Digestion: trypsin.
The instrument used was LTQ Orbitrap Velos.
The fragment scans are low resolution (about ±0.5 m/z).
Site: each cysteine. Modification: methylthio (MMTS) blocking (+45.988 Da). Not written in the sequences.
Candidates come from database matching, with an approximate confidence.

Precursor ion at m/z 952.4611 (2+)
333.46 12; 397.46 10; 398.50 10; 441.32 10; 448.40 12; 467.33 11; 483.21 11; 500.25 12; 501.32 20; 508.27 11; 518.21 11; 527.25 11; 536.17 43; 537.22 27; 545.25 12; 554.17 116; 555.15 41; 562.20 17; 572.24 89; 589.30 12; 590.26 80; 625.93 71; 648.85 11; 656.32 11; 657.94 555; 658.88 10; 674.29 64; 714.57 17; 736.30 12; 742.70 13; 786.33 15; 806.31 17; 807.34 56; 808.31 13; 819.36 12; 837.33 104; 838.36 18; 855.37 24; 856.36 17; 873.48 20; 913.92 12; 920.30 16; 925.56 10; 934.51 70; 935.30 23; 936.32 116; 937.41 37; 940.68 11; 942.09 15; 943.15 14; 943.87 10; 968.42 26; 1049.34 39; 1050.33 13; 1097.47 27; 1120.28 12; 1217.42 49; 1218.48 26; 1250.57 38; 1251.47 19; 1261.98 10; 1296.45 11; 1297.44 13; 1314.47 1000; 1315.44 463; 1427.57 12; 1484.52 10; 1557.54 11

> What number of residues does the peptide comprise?
Number of residues: 19.

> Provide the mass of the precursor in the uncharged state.
1902.908 Da, the result of (m/z minus 1.00728) times 2.

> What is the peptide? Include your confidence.
- ASSSSGLPPAIEAM[+15.9949]NQATR (99%)

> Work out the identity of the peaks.
  572.24 b7-H2O or y5-NH3
  590.26 b7
  657.94 y12 2+
  807.34 y7
  808.31 y7 iso1
  837.33 b10-H2O
  838.36 b10-H2O iso1
  855.37 b10
  856.36 b10 iso1
  936.32 y8
  937.41 y8 iso1
  968.42 b11
  1049.34 y9
  1050.33 y9 iso1
  1097.47 b12
  1217.42 y11
  1218.48 y11 iso1
  1314.47 y12

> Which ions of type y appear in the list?
y7, y8, y9, y11 and y12.

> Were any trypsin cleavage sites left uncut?
Missed sites: 0.

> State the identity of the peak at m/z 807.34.
m/z 807.34 is due to y7, that is, the last 7 residues (AMNQATR), charge 1+.